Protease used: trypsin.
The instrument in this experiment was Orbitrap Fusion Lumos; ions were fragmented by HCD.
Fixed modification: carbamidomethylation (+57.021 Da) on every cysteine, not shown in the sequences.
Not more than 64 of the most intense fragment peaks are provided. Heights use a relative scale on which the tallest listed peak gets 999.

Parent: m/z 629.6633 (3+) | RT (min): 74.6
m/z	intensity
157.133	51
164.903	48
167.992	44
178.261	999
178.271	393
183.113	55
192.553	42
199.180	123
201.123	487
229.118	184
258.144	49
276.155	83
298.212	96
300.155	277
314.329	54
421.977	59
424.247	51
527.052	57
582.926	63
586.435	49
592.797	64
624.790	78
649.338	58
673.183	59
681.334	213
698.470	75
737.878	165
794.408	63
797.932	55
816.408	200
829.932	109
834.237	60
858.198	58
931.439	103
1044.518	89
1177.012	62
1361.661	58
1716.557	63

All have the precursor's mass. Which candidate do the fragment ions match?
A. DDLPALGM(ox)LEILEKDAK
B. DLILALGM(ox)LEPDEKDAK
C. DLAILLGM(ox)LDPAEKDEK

C, sequence DLAILLGM(ox)LDPAEKDEK.

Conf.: high, 99%
Peak assignments: 201.123 a2, 229.118 b2, 258.144 y2-H2O, 276.155 y2, 298.212 internal LAI, 300.155 b3, 624.790 y11++, 649.338 y12-CH4SO++, 681.334 y12++, 737.878 y13++, 797.932 y15-CH4SO++, 816.408 y7, 829.932 y15++, 931.439 y8, 1044.518 y9, 1361.661 y12